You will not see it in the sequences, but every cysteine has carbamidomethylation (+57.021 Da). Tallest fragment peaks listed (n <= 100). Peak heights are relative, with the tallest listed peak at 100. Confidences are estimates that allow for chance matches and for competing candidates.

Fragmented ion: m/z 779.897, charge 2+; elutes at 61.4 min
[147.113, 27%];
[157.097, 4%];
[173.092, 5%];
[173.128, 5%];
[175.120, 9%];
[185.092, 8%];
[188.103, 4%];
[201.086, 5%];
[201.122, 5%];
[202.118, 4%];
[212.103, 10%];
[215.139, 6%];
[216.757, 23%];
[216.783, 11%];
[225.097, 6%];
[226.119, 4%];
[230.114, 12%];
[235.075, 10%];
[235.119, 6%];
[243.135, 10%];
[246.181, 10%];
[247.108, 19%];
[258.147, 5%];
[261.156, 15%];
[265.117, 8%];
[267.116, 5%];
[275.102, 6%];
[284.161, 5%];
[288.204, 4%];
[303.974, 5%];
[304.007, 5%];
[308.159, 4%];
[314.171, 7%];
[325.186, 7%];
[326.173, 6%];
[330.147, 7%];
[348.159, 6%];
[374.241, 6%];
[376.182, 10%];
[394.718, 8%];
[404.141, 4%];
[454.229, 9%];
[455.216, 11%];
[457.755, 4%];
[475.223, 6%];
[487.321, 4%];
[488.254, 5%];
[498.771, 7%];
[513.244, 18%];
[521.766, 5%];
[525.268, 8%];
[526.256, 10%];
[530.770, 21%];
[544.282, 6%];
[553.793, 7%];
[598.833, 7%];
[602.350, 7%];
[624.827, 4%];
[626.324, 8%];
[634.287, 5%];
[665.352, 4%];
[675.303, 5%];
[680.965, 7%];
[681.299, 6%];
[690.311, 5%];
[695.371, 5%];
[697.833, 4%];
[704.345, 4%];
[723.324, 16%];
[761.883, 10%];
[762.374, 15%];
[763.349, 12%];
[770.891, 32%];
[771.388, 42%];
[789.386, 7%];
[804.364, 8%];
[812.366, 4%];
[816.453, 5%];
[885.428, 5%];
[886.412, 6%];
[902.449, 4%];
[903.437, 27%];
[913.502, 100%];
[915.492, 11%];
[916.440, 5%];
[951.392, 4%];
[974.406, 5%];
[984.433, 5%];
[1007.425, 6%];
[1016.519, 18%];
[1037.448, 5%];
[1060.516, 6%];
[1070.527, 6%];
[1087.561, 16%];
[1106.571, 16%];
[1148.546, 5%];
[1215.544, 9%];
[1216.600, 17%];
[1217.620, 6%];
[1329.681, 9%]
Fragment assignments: y1 +K (147.113) | y2 +N (261.156) | y3 +D (376.182) | y4 +H (513.244) | y5 +L (626.324) | y6 +Y (789.386) | y7 +N (903.437) | y8 +L (1016.519) | y9 +A (1087.561) | y9²⁺ (544.282) | y10 +E (1216.600) | y11 +L (1329.681) | y11²⁺ (665.352) | b2 +QT (230.114) | y7-H2O (885.428) | y7-NH3 (886.412) | y9-NH3 (1070.527) | b2-H2O (212.103) | b3-H2O (325.186) | b3-NH3 (326.173) | b4-H2O (454.229) | b4-NH3 (455.216) | b5-H2O (525.268) | b5-NH3 (526.256) | b8-NH3 (916.440) | b12-H2O²⁺ (697.833) | a2 (202.118) | prec-H2O²⁺ (770.891) | prec-NH3²⁺ (771.388) | int(LEA) (314.171)
Plausible peptides:
- QTLEALNYLHDNK: 0.99
PTMs: none; Formula: C68H107N19O23; Bonds covered: 11 of 12; Protein match: non-specific serine/threonine protein kinase (SLK, G3X696); Location: 138-150; Organism: Bos taurus; Measured neutral mass: 1557.779 Da; Order not fixed by the main ion series: Q1-T2

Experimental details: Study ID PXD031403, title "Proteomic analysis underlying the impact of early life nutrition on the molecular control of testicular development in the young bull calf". Species sampled: Bos taurus. Sample details: material: testes parenchyma. Digestion of the proteins employed trypsin. The instrument was Q Exactive, and the fragmentation method was HCD.